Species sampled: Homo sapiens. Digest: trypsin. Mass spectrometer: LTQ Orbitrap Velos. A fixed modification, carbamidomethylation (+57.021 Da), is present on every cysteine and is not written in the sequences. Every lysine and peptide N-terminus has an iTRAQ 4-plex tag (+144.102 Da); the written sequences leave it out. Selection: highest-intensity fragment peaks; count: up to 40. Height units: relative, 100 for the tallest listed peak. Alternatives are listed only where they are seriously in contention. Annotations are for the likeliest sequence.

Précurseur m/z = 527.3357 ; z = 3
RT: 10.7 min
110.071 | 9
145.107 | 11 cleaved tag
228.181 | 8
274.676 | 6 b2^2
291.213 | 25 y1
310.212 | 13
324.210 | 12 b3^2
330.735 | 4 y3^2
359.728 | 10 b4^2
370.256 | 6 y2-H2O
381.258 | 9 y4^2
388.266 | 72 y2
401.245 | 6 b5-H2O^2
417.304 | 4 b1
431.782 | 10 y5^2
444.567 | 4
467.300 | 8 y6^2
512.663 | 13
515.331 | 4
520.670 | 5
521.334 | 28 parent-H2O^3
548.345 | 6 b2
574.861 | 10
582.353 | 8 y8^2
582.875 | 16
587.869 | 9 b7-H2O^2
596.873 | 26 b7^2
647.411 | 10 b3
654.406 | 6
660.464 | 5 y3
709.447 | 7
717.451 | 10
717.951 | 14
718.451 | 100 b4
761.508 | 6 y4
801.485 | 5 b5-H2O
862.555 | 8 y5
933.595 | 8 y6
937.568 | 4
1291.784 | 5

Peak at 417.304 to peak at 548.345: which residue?
With a residue mass of 131.040, methionine (M) matches the gap of 131.041.

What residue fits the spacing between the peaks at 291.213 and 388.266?
The peaks are 97.053 apart, matching proline (P) with residue mass 97.053.

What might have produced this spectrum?
  KMVATTKPK (0.90)

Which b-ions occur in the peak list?
b1, b2, b3, b4 and b7.